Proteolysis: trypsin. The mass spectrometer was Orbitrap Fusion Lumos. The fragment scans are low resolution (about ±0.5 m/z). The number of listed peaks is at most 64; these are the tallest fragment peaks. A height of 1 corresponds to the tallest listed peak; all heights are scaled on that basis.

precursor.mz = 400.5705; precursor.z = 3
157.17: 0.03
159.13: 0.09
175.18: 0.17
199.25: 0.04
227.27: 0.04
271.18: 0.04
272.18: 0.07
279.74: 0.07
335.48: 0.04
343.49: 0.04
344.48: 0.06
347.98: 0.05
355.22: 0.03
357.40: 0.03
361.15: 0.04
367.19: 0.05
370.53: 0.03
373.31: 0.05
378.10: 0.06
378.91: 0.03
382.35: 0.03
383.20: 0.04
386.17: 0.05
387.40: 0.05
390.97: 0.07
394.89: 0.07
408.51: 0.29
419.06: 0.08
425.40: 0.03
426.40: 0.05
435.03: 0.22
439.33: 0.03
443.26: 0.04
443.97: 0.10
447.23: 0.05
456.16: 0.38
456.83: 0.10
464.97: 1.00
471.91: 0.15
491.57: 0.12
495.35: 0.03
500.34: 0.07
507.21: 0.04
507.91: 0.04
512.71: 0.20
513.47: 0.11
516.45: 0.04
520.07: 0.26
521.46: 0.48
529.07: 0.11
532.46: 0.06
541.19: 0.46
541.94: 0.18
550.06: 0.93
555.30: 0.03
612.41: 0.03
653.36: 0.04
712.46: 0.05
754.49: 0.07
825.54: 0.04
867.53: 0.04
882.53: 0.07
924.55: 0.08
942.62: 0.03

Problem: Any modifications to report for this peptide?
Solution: No, there is none to report.

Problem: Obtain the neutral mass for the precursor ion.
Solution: M = (m/z − 1.00728) × 3 = 1198.690 Da.

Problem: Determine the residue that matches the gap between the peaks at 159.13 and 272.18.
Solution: A residue mass of 113.08, that of leucine or isoleucine (L/I), matches the observed gap of 113.05.

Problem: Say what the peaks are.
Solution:
464.97 → y7++
550.06 → y9++
521.46 → y8++
456.16 → y7-H2O++ or y7-NH3++
408.51 → y6++
175.18 → y1+
159.13 → b2+
272.18 → b3+
344.48 → y5++

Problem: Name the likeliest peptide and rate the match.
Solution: TGILQEARRR [almost certain, 99%]

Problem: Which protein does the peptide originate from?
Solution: Synaptopodin 2-like protein (SYNPO2L, A0A6J0TH30), residues 715 to 724.